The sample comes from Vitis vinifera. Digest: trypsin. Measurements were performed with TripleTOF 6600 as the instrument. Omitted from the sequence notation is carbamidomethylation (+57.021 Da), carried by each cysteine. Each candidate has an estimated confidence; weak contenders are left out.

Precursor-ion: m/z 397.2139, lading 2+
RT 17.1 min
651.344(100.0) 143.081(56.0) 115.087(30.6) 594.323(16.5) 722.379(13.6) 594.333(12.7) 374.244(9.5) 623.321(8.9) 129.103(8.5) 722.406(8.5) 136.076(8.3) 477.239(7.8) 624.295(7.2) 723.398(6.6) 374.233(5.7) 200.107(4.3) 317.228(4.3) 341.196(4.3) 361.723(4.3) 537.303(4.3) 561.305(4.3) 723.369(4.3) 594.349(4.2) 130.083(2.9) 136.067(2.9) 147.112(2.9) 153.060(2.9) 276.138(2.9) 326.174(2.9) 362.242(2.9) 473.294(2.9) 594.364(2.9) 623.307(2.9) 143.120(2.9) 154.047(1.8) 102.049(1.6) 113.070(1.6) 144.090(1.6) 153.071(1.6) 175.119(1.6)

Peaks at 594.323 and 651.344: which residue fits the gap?
The residue matching the gap of 57.021 is glycine (G), residue mass 57.021.

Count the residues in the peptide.
Residue count: 9.

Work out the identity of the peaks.
ion	m/z
y1	147.11
y4	374.24
y5	537.30
y6	594.32
y7	651.34
y7^2	326.17
y8	722.38
b2	143.08
b3	200.11
y1-H2O	129.10
y1-NH3	130.08
a2	115.09
imm(Y)	136.08

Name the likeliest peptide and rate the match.
AAGGYGGIK
Conf.: very strong

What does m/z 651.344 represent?
m/z 651.344 is y7: the last 7 residues (GGYGGIK), charge 1+.